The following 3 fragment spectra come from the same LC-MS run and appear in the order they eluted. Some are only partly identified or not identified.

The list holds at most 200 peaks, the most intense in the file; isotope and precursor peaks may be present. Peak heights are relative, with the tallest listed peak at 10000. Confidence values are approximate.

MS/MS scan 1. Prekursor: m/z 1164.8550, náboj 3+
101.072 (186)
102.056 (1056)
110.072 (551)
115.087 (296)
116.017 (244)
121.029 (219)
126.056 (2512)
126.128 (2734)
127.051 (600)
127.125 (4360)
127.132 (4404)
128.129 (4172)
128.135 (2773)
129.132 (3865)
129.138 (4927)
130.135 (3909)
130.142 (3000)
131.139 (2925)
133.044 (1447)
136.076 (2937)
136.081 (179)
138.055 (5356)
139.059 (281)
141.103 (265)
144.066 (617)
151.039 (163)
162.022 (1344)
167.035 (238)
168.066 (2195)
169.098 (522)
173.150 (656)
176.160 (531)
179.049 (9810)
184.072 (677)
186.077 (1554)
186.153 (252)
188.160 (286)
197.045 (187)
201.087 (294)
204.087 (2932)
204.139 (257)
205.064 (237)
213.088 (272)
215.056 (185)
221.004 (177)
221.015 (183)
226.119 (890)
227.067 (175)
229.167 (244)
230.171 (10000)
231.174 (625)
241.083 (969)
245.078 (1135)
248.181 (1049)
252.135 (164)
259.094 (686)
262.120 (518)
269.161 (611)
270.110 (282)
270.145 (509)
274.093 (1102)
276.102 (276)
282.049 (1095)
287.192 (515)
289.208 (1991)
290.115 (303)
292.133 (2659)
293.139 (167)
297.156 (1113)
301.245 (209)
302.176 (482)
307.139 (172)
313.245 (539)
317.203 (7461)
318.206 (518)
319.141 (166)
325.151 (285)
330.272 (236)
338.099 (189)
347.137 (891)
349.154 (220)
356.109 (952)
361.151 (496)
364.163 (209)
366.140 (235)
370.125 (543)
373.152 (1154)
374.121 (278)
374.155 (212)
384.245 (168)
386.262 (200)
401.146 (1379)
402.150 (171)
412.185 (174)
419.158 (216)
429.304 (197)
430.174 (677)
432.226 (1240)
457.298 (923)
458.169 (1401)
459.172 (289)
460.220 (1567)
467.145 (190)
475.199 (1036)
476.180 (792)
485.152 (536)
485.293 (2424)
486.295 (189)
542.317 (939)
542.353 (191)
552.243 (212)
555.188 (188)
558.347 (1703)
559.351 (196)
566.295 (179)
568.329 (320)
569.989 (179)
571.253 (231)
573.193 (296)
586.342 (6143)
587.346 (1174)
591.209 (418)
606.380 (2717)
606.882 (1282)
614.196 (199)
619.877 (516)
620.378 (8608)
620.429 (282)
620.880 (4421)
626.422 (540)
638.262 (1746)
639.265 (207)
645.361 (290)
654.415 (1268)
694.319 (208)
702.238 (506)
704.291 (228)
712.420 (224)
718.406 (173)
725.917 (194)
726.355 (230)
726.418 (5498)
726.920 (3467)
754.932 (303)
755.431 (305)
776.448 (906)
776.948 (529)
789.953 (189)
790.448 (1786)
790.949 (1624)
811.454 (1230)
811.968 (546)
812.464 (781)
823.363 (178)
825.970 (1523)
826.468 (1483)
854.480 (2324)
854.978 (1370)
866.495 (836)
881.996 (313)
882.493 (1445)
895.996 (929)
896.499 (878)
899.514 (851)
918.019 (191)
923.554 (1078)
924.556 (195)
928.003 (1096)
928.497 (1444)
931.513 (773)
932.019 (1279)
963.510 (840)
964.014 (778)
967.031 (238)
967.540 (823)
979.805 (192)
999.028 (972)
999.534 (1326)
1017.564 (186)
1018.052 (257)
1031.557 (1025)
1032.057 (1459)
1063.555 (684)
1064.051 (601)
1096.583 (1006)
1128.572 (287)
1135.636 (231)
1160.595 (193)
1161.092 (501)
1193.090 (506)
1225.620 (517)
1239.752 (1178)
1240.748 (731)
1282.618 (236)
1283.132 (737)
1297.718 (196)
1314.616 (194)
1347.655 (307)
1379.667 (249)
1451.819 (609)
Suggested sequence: [TMT6plex]-SPATPQAK[TMT6plex]PDGAAGM[Oxidation]AAEEEEDEYS[Phospho]GGLC[Carbamidomethyl], probability 75%; alternatively [TMT6plex]-SPATPQAK[TMT6plex]PDGAAGM[Oxidation]AAEEEEDEY[Phospho]SGGLC[Carbamidomethyl], probability 20%
These differ only in where the modification sits.
Ions assigned, assuming the first:
Imm-Q: 101.072
Imm-E: 102.056
reporter: 126.128
reporter: 127.125
reporter: 127.132
reporter: 128.129
reporter: 128.135
reporter: 129.132
reporter: 129.138
reporter: 130.135
reporter: 130.142
reporter: 131.139
Imm-C(cam): 133.044
Imm-Y: 136.076
internal-PA-CO: 141.103
internal-PA: 169.098
y1+: 179.049
internal-AE: 201.087
internal-GM[Oxidation]: 205.064
internal-PD: 213.088
internal-PQ: 226.119
internal-ED-H2O: 227.067
whole tag: 230.171
whole tag M+1: 231.174
internal-EE-H2O: 241.083
internal-ED: 245.078
internal-PAT-H2O: 252.135
internal-EE: 259.094
internal-PDG: 270.110
internal-PAT: 270.145
internal-AGM[Oxidation]: 276.102
internal-S[Phospho]GG: 282.049
a1+: 289.208
internal-M[Oxidation]AA: 290.115
y2+: 292.133
y2+ M+1: 293.139
internal-PQA: 297.156
b1+: 317.203
b1+ M+1: 318.206
internal-AAGM[Oxidation]: 347.137
y3+: 349.154
internal-EED-H2O: 356.109
internal-EED: 374.121
a2+: 386.262
internal-PDGAA: 412.185
internal-M[Oxidation]AAE: 419.158
internal-AK[TMT6plex]: 429.304
a3+: 457.298
internal-AEEE: 459.172
y5-H3PO4+: 475.199
b3+: 485.293
b3+ M+1: 486.295
a4+: 558.347
a4+ M+1: 559.351
internal-PATPQA: 566.295
b4-H2O+: 568.329
b4+: 586.342
b4+ M+1: 587.346
b8++: 620.378
b8++ M+1: 620.880
y6-H3PO4+: 638.262
y6-H3PO4+ M+1: 639.265
internal-PQAK[TMT6plex]: 654.415
b10++: 726.418
b10++ M+1: 726.920
b11++: 754.932
b11++ M+1: 755.431
b12++: 790.448
b12++ M+1: 790.949
b6+: 811.454
b6+ M+1: 812.464
b13++: 825.970
b13++ M+1: 826.468
b14++: 854.480
b14++ M+1: 854.978
internal-PQAK[TMT6plex]PD: 866.495
b7+: 882.493
b15++: 928.003
b15++ M+1: 928.497
b16++: 963.510
b16++ M+1: 964.014
b17++: 999.028
b17++ M+1: 999.534
b18++: 1063.555
b18++ M+1: 1064.051
b8+: 1239.752
b8+ M+1: 1240.748
b10+: 1451.819

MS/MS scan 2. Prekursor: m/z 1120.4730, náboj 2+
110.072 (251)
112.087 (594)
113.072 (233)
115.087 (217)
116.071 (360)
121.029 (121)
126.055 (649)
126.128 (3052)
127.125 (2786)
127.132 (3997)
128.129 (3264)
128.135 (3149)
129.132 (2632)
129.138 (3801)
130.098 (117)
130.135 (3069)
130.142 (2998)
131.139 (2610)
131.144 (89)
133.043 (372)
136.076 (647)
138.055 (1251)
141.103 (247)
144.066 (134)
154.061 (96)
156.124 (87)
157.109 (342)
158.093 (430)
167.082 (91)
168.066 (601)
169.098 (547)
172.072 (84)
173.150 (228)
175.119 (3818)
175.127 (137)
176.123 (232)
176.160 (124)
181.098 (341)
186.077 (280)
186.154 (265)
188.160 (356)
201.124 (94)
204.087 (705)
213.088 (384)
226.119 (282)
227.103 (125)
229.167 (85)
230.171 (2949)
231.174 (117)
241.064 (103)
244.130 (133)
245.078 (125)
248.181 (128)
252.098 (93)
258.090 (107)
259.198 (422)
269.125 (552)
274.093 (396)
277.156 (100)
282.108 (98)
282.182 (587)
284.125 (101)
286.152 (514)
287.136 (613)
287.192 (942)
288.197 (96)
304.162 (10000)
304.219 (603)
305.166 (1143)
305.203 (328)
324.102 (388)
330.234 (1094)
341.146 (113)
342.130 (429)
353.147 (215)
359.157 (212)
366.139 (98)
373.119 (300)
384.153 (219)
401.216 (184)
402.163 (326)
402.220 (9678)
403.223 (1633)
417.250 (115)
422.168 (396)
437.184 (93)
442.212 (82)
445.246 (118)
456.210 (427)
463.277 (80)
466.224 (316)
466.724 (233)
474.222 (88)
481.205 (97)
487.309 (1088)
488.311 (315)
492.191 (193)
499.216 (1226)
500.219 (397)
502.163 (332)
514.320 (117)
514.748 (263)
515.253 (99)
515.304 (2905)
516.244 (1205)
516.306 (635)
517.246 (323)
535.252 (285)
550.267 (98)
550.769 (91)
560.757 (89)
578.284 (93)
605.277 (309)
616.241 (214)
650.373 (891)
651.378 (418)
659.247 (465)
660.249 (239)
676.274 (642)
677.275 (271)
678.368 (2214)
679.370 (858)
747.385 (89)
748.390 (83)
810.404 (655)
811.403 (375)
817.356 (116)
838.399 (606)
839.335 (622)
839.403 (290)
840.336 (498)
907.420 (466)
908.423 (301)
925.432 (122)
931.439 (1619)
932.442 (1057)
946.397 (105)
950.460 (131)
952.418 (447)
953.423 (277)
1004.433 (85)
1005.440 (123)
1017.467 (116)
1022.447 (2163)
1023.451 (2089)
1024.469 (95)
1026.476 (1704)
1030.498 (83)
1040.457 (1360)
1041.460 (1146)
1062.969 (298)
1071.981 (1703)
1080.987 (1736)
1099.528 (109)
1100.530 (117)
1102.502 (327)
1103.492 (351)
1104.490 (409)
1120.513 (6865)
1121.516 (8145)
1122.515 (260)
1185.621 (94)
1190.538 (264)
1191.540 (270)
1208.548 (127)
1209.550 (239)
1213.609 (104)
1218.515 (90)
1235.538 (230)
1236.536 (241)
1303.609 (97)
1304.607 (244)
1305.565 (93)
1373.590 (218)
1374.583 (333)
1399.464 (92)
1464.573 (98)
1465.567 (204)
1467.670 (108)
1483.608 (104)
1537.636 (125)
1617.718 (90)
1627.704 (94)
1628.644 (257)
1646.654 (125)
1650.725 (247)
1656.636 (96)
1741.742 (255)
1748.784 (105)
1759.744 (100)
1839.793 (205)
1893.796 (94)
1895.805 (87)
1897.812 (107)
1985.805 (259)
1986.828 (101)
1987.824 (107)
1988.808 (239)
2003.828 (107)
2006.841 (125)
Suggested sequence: [TMT6plex]-GDIYC[Carbamidomethyl]S[Phospho]DPALYC[Carbamidomethyl]PDER, probability 99%
Ions assigned:
Imm-R-NH3: 112.087
reporter: 126.128
reporter: 127.125
reporter: 127.132
reporter: 128.129
reporter: 128.135
reporter: 129.132
reporter: 129.138
reporter: 130.135
reporter: 130.142
reporter: 131.139
reporter: 131.144
Imm-C(cam): 133.043
Imm-Y: 136.076
internal-PA-CO: 141.103
y1-H2O+: 157.109
y1-NH3+: 158.093
internal-PA: 169.098
y1+: 175.119
y1+ M+1: 176.123
internal-DP: 213.088
whole tag: 230.171
whole tag M+1: 231.174
internal-DE: 245.078
internal-C[Carbamidomethyl]P: 258.090
a1+: 259.198
internal-IY: 277.156
internal-PAL: 282.182
internal-DPA: 284.125
y2-H2O+: 286.152
y2-NH3+: 287.136
b1+: 287.192
b1+ M+1: 288.197
y2+: 304.162
y2+ M+1: 305.166
internal-YC[Carbamidomethyl]: 324.102
internal-PDE: 342.130
internal-C[Carbamidomethyl]PD: 373.119
y3-NH3+: 402.163
b2+: 402.220
b2+ M+1: 403.223
internal-IYC[Carbamidomethyl]: 437.184
internal-PALY: 445.246
a3+: 487.309
a3+ M+1: 488.311
y4-NH3+: 499.216
y4-NH3+ M+1: 500.219
internal-C[Carbamidomethyl]PDE: 502.163
b3+: 515.304
y4+: 516.244
b3+ M+1: 516.306
y4+ M+1: 517.246
y9++: 560.757
internal-PALYC[Carbamidomethyl]: 605.277
a4+: 650.373
a4+ M+1: 651.378
y5-NH3+: 659.247
y5-NH3+ M+1: 660.249
y5+: 676.274
y5+ M+1: 677.275
b4+: 678.368
b4+ M+1: 679.370
a5+: 810.404
a5+ M+1: 811.403
b5+: 838.399
y6+: 839.335
b5+ M+1: 839.403
y6+ M+1: 840.336
b6-H3PO4+: 907.420
b6-H3PO4+ M+1: 908.423
y7+: 952.418
y7+ M+1: 953.423
y8-H2O+: 1005.440
b7-H3PO4+: 1022.447
b7-H3PO4+ M+1: 1023.451
y9-H2O+: 1102.502
y9-NH3+: 1103.492
y9-NH3+ M+1: 1104.490
b9-H3PO4+: 1190.538
b9-H3PO4+ M+1: 1191.540
y10-NH3+: 1218.515
y10+: 1235.538
y10+ M+1: 1236.536

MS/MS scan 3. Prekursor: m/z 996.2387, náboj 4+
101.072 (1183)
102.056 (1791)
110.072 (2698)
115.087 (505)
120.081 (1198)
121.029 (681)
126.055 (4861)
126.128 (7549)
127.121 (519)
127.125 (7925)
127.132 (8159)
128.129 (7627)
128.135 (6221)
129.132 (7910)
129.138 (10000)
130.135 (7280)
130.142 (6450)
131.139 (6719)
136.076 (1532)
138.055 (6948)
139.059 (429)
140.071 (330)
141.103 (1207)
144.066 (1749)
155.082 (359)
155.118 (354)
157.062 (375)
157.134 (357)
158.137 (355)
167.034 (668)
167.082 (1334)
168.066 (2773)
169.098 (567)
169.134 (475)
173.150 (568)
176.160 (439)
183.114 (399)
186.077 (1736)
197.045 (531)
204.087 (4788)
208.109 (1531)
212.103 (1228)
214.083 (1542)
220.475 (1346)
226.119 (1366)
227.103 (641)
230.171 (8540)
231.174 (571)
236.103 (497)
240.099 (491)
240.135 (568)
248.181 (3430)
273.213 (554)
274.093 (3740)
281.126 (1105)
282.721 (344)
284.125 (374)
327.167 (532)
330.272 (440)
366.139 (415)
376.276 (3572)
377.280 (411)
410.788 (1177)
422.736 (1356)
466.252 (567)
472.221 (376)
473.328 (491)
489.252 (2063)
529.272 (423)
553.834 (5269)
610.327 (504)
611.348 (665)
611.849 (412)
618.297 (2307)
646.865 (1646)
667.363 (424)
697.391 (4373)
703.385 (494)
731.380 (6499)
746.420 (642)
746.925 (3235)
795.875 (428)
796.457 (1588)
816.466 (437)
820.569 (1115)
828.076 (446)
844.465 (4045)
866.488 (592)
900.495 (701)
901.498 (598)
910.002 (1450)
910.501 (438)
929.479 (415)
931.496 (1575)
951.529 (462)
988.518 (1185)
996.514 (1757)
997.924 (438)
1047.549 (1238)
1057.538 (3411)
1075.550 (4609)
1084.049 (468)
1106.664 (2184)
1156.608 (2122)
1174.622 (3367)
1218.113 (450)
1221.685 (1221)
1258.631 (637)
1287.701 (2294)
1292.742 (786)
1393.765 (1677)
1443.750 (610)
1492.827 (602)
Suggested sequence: [TMT6plex]-GSDELLSGSVLSS[Phospho]PNSNM[Oxidation]SGM[Oxidation]VVTANGNDSK[TMT6plex]K[TMT6plex], probability 55%; alternatively [TMT6plex]-GSDELLSGSVLSSPNS[Phospho]NM[Oxidation]SGM[Oxidation]VVTANGNDSK[TMT6plex]K[TMT6plex], probability 10%; alternatively [TMT6plex]-GSDELLSGSVLSSPNSNM[Oxidation]S[Phospho]GM[Oxidation]VVTANGNDSK[TMT6plex]K[TMT6plex], probability 10%; alternatively [TMT6plex]-GSDELLSGSVLS[Phospho]SPNSNM[Oxidation]SGM[Oxidation]VVTANGNDSK[TMT6plex]K[TMT6plex], probability 10%
These differ only in where the modification sits.
Ions assigned, assuming the first:
Imm-E: 102.056
reporter: 126.128
reporter: 127.121
reporter: 127.125
reporter: 127.132
reporter: 128.129
reporter: 128.135
reporter: 129.132
reporter: 129.138
reporter: 130.135
reporter: 130.142
reporter: 131.139
whole tag: 230.171
whole tag M+1: 231.174
y1+: 376.276
y1+ M+1: 377.280
y3++: 410.788
b3+: 489.252
y6++: 553.834
b4+: 618.297
a5+: 703.385
b5+: 731.380
a6+: 816.466
y3+: 820.569
b6+: 844.465
b7+: 931.496
b8+: 988.518
a9+: 1047.549
b9-H2O+: 1057.538
b9+: 1075.550
y6+: 1106.664
b10-H2O+: 1156.608
b10+: 1174.622
b11+: 1287.701
b13-H3PO4+: 1443.750

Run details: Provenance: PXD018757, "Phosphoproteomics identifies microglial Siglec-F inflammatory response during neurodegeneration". The material is from Mus musculus. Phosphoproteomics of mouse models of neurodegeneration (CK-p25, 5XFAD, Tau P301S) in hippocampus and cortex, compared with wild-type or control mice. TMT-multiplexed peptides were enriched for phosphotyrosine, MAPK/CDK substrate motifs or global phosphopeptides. Recorded for this sample: method: TMT labelled, phosphopeptide enrichment, LC-MS/MS. The sample was digested using trypsin. Fragmented using HCD.